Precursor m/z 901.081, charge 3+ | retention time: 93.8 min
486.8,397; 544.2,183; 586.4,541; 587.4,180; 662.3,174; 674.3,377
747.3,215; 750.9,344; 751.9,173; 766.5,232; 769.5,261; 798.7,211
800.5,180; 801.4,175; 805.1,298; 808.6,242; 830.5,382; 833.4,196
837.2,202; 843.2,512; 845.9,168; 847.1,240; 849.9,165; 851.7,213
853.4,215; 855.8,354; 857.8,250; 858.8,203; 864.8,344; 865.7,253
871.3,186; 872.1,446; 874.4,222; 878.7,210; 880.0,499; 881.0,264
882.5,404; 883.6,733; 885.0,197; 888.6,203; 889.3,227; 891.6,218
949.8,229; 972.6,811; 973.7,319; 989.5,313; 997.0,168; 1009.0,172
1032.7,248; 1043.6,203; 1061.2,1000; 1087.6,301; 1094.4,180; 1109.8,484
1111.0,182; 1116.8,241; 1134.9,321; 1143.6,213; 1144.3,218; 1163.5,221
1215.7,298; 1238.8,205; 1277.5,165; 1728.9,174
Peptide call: (carb)-MDSGFGSDFGGTGGGKLDPGAIMEQVK
Estimated probability: 30%
Next best: none close
Fragment annotation:
486.8 y9++
544.2 y10++
747.3 y6+
750.9 y15++
800.5 y7-H2O+
843.2 y26+++
857.8 y18++
972.6 y9+
973.7 y9+ isotope
989.5 y20++
1032.7 y21++
1061.2 y22++
1087.6 y10+
1134.9 y23++
1163.5 y24++

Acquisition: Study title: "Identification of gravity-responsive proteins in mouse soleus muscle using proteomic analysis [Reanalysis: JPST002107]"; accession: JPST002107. The sample was taken from Mus musculus. The peptides come from proteins digested with trypsin. Run on LTQ Orbitrap Elite, fragmented with CID. Fragment tolerance: 0.5 m/z.